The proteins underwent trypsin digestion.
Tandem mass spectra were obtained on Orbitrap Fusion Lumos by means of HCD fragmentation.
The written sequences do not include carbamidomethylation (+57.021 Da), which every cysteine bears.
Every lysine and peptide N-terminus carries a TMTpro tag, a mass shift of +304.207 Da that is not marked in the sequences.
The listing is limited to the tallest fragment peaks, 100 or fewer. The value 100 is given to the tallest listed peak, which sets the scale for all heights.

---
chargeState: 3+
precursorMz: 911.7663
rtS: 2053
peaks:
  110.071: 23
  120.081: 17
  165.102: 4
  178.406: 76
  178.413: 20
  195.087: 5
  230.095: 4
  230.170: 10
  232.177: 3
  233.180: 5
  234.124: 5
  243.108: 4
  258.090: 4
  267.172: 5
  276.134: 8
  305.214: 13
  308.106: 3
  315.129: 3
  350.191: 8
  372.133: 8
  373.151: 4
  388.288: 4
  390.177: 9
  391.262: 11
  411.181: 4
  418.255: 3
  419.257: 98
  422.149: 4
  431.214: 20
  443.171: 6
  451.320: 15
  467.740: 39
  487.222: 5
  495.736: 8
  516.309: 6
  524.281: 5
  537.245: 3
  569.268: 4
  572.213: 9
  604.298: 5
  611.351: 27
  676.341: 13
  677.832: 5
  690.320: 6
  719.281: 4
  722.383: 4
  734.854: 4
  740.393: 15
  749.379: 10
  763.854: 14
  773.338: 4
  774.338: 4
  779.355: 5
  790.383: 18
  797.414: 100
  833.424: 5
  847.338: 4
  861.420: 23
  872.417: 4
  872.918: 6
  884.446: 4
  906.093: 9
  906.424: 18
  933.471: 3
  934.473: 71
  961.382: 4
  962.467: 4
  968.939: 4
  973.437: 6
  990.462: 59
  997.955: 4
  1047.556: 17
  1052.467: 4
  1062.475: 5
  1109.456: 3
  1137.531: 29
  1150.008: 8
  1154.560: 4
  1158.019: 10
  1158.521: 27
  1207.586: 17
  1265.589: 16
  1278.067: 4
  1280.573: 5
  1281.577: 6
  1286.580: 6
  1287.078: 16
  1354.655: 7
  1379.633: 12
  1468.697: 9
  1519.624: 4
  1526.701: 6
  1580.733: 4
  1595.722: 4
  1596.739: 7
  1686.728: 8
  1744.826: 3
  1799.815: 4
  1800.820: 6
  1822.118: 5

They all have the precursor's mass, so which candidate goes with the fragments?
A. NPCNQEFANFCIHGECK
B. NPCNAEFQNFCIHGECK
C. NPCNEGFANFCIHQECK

B
b and y ion matches: 25 for A, 29 for B and 8 for C.

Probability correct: 99%
Annotated peaks: [(110.071, "immonium H"), (120.081, "immonium F"), (195.087, "int HG"), (230.095, "int PC-CO"), (243.108, "int QN"), (258.090, "int PC"), (276.134, "int FQ"), (305.214, "whole tag"), (308.106, "int FC"), (315.129, "int NAE"), (372.133, "int PCN"), (390.177, "int FQN"), (391.262, "a(1)"), (411.181, "int CIH"), (419.257, "b(1)"), (422.149, "int NFC"), (443.171, "int PCNA"), (451.320, "y(1)"), (467.740, "y(5)^2"), (516.309, "b(2)"), (524.281, "y(6)^2"), (537.245, "int FQNF"), (572.213, "int PCNAE"), (604.298, "y(7)^2"), (611.351, "y(2)"), (676.341, "b(3)"), (677.832, "y(8)^2"), (719.281, "int PCNAEF"), (722.383, "y(3)-H2O"), (734.854, "y(9)^2"), (740.393, "y(3)"), (790.383, "b(4)"), (797.414, "y(4)"), (833.424, "a(5)"), (861.420, "b(5)"), (872.417, "y(11)^2"), (872.918, "y(11)^2 13C"), (906.093, "p-NH3^3"), (906.424, "p-NH3^3 13C"), (934.473, "y(5)"), (962.467, "a(6)"), (968.939, "b(13)^2"), (973.437, "b(6)-NH3"), (990.462, "b(6)"), (1047.556, "y(6)"), (1137.531, "b(7)"), (1158.019, "y(16)^2"), (1158.521, "y(16)^2 13C"), (1207.586, "y(7)"), (1265.589, "b(8)"), (1354.655, "y(8)"), (1379.633, "b(9)"), (1468.697, "y(9)"), (1526.701, "b(10)"), (1686.728, "b(11)"), (1799.815, "b(12)"), (1800.820, "b(12) 13C")]